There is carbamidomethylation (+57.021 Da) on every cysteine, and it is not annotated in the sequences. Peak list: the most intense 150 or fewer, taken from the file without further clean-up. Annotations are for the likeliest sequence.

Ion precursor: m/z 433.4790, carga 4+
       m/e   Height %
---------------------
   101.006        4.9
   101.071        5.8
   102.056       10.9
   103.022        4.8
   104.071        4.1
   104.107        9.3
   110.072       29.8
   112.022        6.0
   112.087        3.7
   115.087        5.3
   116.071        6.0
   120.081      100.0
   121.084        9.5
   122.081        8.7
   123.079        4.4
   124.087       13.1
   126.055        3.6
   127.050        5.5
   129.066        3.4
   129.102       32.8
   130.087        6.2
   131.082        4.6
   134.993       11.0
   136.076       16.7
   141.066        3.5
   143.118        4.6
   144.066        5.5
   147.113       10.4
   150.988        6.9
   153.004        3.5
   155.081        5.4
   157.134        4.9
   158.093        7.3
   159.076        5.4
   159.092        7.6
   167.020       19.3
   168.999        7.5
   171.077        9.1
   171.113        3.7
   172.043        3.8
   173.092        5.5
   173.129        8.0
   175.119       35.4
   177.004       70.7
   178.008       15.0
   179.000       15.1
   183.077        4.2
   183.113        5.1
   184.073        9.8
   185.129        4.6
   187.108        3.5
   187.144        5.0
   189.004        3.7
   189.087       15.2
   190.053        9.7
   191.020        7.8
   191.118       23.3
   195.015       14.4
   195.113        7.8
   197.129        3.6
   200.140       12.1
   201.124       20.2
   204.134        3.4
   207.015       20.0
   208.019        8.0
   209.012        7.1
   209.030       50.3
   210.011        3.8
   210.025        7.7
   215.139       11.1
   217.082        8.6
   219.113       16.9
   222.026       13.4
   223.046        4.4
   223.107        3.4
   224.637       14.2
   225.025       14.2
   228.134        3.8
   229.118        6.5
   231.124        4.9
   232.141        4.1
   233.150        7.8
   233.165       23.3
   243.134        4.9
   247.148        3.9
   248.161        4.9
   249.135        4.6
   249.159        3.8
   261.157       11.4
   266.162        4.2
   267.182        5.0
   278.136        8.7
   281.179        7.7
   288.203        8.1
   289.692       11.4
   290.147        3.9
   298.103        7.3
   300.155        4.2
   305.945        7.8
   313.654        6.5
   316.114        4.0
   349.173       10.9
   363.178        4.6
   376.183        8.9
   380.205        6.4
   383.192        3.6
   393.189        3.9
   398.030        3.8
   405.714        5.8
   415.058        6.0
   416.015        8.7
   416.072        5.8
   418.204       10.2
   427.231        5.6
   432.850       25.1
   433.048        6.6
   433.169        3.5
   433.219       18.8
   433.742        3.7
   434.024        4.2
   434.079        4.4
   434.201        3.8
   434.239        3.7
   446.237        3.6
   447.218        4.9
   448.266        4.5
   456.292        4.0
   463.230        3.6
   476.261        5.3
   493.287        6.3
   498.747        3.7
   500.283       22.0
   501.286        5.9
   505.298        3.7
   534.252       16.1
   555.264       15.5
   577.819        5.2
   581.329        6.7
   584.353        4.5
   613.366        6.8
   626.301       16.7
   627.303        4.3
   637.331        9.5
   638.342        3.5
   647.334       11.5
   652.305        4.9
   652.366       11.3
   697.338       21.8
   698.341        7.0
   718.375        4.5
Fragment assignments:
175.119,y1
290.147,y2
418.204,y3
555.264,y4
278.136,y4(2+)
626.301,y5
313.654,y5(2+)
697.338,y6
349.173,y6(2+)
405.714,y7(2+)
463.230,y8(2+)
498.747,y9(2+)
266.162,b2
380.205,b3
493.287,b4
247.148,b4(2+)
158.093,y1-17
249.135,b2-17
363.178,b3-17
476.261,b4-17
101.071,imm Q
102.056,imm E
110.072,imm H
112.087,imm R-17
627.303,y5 iso1
698.341,y6 iso1
Call: KHNLLEADIAAHQDR
Match confidence: very high, 99%
Lower-ranked matches: none in contention
Mods: none
Formula: C73H119N25O24
Mass error: +0.5 ppm
Bond coverage: 12 of 14
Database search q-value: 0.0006
Precursor neutral mass: 1729.887 Da

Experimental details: This one is from Macrostomum lignano. Conditions of this sample: strain: DV1. Digestion protease: trypsin. Fragmentation by HCD; spectra measured on Q Exactive.